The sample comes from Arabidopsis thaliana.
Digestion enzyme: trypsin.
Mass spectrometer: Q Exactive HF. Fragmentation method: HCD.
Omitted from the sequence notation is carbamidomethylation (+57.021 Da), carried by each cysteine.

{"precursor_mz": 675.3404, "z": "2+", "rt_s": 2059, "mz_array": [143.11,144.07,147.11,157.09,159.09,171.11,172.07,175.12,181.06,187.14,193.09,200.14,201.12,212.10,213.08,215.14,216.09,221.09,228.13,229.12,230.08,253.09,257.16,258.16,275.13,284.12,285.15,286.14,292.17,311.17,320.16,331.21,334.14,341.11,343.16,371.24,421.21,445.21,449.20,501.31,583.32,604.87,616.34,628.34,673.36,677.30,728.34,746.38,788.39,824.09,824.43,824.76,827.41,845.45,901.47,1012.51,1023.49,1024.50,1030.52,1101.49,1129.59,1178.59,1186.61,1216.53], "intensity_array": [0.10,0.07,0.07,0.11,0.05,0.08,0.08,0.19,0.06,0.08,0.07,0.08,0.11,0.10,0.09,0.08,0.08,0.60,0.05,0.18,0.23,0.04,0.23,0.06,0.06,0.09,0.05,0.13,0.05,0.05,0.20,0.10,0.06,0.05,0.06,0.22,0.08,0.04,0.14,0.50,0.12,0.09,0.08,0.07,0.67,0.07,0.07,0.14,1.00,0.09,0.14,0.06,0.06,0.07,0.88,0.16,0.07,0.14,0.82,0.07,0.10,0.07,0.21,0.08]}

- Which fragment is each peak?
  331.21 y3 | 501.31 y5 | 616.34 y6 | 673.36 y7 | 788.39 y8 | 901.47 y9 | 1030.52 y10 | 1129.59 y11 | 1186.61 y12 | 221.09 b2 | 320.16 b3 | 449.20 b4 | 257.16 y2-NH3 | 1012.51 y10-H2O | 292.17 a3 | 421.21 a4 | 229.12 internal-VE | 230.08 internal-GDG | 286.14 internal-GVE | 343.16 internal-GDGL

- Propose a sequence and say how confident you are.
  YGVELDGDGLGVR (confidence 0.99)